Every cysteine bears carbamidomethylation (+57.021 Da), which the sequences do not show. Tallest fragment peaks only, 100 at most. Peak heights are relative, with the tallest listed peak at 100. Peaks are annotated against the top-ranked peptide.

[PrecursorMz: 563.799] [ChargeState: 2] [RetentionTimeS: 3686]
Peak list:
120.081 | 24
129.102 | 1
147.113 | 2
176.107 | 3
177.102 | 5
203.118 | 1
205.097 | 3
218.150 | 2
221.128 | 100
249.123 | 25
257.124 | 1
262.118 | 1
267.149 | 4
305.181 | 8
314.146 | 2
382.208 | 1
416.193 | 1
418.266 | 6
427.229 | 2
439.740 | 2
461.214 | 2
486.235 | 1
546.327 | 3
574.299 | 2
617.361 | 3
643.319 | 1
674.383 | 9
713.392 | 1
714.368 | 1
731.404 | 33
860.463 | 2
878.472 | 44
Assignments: y1 147.113, y2 218.150, y3 305.181, y4 418.266, y5 546.327, y6 617.361, y7 674.383, y8 731.404, y9 878.472, y9++ 439.740, b2 249.123, y1-H2O 129.102, y8-H2O 713.392, y9-H2O 860.463, a2 221.128, internal FG-CO 177.102, internal FG 205.097, internal GAQ 257.124, internal FGG 262.118, internal GGAQ 314.146, imm(F) 120.081
Leading candidate: TFFGGAQLSAK
Conf.: 99%
Modified residues: none; Theoretical neutral mass: 1125.5819 Da; Matched intensity: 93%; Backbone bonds with an ion: 9 of 10; From protein: glutamate--tRNA ligase (A0A0F7SPM3); Organism: Phaffia rhodozyma; Precursor neutral mass: 1125.583 Da

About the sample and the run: Sample origin: Phaffia rhodozyma. Experimental condition: strain: CBS 6938; material: cells; time: 12 h culture; extract: K-ε-GG ubiquitin remnant peptide enrichment. Protease used: trypsin. Acquisition: HCD on Q Exactive HF-X.